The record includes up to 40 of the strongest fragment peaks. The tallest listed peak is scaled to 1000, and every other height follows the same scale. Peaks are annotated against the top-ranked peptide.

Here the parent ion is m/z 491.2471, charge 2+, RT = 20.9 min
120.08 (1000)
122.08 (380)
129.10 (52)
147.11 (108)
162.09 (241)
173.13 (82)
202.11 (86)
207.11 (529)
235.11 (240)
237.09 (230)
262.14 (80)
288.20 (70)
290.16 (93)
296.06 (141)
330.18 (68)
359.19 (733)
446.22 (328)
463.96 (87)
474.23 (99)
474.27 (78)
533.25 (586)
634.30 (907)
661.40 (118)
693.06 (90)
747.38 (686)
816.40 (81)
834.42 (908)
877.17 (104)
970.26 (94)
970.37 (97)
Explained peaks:
ion	m/z
Imm-F	120.08
y8	834.42
y6	634.30
y3	359.19
y7	747.38
y5	533.25
a2	207.11
y4	446.22
b2	235.11
y1	147.11
y8-H2O	816.40
y2	262.14
b3-H2O	330.18
y1-H2O	129.10
Sequence: FSLTSSPDK
Est. probability: 0.99
Mods: none | Elemental formula: C43H68N10O16 | Calculated monoisotopic mass: 980.4815 Da | Precursor mass error: -1.9 ppm | Share of listed intensity explained: 75% | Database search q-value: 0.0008 | Source protein: Pumillio-family RNA binding motif-containing protein (SS50377_18643, V6LM72) | Residues: 47-55 | Taxon: Spironucleus salmonicida | Neutral mass: 980.480 Da | Residues the ladder does not order: none

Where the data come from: Source species: Spironucleus salmonicida. The study looks at the endocytic system of Giardia lamblia and related metamonads, including clathrin heavy chain (CHC) and light chain across lineages. For Spironucleus salmonicida, HA-tagged CHC interactors were identified by native (non-cross-linked) co-immunoprecipitation, with co-IPs from non-transgenic wild-type parasites as controls. Sample conditions: extract: native anti-HA co-immunoprecipitation eluate. Proteins were subjected to digestion with trypsin. Which instrument? Orbitrap Fusion Lumos.